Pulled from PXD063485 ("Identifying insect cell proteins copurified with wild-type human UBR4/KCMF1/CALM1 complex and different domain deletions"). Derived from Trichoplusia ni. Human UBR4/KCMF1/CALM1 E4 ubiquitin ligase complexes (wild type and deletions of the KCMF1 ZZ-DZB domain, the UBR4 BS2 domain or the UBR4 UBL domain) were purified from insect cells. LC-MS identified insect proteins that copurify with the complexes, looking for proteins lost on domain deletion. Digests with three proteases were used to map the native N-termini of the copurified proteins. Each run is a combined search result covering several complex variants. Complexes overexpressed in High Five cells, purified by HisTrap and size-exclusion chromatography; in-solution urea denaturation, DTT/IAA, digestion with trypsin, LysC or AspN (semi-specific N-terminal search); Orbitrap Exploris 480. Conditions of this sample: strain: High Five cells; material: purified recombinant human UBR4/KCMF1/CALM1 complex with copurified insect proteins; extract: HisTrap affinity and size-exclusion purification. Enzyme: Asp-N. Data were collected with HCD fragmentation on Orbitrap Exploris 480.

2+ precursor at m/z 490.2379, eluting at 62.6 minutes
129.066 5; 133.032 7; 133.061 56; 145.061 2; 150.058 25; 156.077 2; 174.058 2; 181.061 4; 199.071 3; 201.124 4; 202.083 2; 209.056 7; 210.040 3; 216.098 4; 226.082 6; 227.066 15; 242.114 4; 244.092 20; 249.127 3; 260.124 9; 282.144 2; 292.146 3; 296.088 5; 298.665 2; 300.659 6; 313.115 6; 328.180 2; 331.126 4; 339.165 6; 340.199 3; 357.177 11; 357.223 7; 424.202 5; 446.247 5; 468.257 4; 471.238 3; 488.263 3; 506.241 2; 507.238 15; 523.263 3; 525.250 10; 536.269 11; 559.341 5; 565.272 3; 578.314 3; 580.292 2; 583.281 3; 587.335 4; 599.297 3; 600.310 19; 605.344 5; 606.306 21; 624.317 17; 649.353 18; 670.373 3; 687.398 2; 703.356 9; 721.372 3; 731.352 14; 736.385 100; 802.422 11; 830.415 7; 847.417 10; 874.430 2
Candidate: DQSIRMVM - very high, 99%
Mods: none; Formula: C39H70N12O13S2; Mass error: -1.5 ppm; Share of listed intensity explained: 58%; Bond coverage: 6 of 7; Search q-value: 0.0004; Source protein: Cleavage and polyadenylation specificity factor subunit 6 (LOC113500207, A0A7E5W943); Protein positions: 137-144; Residues the ladder does not order: D1-Q2
Ions assigned: y1 = 150.06; SI internal = 201.12; a2 = 216.10; b2-H2O = 226.08; b2-NH3 = 227.07; b2 = 244.09; y2 = 249.13; y4-NH3 2+ = 260.12; b5-NH3 2+ = 292.15; b5 2+ = 300.66; b3-H2O = 313.12; b3 = 331.13; b6-H2O 2+ = 357.18; SIR internal = 357.22; SIRM internal = 488.26; y4 = 536.27; b5-NH3 = 583.28; b5 = 600.31; y5 = 649.35; a6 = 703.36; b6 = 731.35; y6 = 736.39; a7 = 802.42; b7 = 830.42; y7-NH3 = 847.42